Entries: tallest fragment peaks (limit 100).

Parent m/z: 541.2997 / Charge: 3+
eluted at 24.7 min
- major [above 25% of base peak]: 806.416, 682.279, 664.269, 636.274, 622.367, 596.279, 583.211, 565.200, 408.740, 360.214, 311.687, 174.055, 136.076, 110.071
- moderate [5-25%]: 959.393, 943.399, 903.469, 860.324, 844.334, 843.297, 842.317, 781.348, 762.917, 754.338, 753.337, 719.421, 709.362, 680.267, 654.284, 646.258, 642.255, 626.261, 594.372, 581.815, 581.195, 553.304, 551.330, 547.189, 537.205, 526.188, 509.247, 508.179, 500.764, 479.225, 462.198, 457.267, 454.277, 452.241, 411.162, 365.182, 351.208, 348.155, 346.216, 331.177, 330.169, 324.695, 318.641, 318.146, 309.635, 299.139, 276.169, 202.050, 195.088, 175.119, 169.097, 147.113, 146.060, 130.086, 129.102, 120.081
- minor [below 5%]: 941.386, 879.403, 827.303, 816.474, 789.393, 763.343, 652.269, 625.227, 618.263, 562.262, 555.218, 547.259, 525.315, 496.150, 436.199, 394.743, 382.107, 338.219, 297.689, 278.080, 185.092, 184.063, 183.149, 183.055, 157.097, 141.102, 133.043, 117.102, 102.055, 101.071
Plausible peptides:
#1 PSLRPAPPPISGGGYR [99%]
Mods: none
Molecular formula: C73H116N22O20
Monoisotopic mass: 1620.8736 Da
Matched intensity: 44%
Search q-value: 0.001
From protein: Fibrinogen beta chain (Fgb, Q8K0E8)
Residues: 47-62
Protein's organism: Mus musculus
Observed mass: 1620.877 Da
Stretches of unproven order: L3-R4, G12-Y15
Ions assigned:
y1 175.119
y5 509.247
y6 596.279
y7 709.362
y8 806.416
y9 903.469
y9^2+ 452.241
y10^2+ 500.764
y15^2+ 762.917
b2 185.092
b4 454.277
b5 551.330
b5^2+ 276.169
b6 622.367
b6^2+ 311.687
b7 719.421
b7^2+ 360.214
b8 816.474
b8^2+ 408.740
b9^2+ 457.267
y8-NH3 789.393
b7-H2O^2+ 351.208
a2 157.097
a6 594.372
int PA-CO 141.102
int PA 169.097
imm(Y) 136.076

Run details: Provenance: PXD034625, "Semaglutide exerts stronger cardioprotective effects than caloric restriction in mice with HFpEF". Derived from Mus musculus. Aged female mice were fed a high-fat diet with angiotensin II infusion to model HFpEF, then treated with semaglutide, vehicle or pair feeding, and compared with chow controls. Left ventricle and plasma proteomes were measured. Experimental condition: material: blood plasma. The peptides come from proteins digested with trypsin. Precursors were fragmented using HCD.